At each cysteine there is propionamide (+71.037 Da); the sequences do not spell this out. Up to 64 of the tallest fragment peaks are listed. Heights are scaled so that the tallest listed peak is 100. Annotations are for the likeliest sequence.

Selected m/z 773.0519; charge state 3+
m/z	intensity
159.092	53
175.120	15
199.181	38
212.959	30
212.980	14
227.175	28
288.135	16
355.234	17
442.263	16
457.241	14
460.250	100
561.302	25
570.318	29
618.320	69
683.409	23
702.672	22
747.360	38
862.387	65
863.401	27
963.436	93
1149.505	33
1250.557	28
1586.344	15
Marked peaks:
159.09,immonium W
175.12,y1
199.18,a2
227.18,b2
288.14,internal TW
355.23,b3
442.26,b4
457.24,internal LQSQ
460.25,y4
561.30,y5
570.32,b5
618.32,y6
683.41,b6
747.36,y7
862.39,y8
963.44,y9
1149.51,y10
1250.56,y11
Interpretation: LLQSQIQQQTWTDEGTPSTR 99%
Mods: none; Calculated mass: 2316.1346 Da; Precursor error: -0.3 ppm; Explained intensity: 87%; Backbone bonds with an ion: 14 of 19; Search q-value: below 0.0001; Protein match: Leucyl-cystinyl aminopeptidase (LNPEP, A0A3Q1MG97); Measured neutral mass: 2316.134 Da; Stretches of unproven order: P17-T19

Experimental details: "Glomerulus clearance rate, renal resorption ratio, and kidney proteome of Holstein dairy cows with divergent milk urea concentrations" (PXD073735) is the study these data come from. The sample was prepared from Bos taurus. The sample: strain: German Holstein; material: kidney cortex and medulla; medium: total mixed ration, 15% crude protein. The proteins were cleaved with trypsin. Recorded on Q Exactive HF.